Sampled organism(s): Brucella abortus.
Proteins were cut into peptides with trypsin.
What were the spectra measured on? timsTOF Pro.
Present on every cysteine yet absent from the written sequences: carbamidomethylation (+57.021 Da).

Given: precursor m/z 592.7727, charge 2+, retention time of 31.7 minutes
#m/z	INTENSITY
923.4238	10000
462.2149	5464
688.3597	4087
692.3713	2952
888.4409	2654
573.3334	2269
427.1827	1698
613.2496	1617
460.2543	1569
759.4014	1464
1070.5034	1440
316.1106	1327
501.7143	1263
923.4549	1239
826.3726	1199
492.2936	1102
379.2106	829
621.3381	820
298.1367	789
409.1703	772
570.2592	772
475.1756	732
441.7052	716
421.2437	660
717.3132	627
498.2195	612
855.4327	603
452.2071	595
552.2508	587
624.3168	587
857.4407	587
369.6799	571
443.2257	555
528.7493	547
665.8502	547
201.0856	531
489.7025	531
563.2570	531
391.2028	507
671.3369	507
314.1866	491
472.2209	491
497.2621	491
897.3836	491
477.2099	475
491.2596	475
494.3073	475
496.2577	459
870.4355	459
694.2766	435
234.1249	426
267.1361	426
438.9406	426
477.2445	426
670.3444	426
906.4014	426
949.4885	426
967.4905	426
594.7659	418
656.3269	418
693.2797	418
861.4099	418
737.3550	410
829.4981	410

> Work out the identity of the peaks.
496.2577 is y3 +WYK | 624.3168 is y4 +Q | 826.3726 is y6 +DS | 923.4238 is y7 +P | 462.2149 is y7²⁺ | 1070.5034 is y8 +F | 906.4014 is y7-NH3 | 234.1249 is a2

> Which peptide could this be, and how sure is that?
NFPDSQWYK
Certainty: confident
Lower-ranked matches: -
Likely co-fragmented peptide: AEEYAELGFR, 2+, precursor 592.78. Ions: 201.0856 is b2 | 379.2106 is y3 | 492.2936 is y4 | 621.3381 is y5 | 692.3713 is y6 | 855.4327 is y7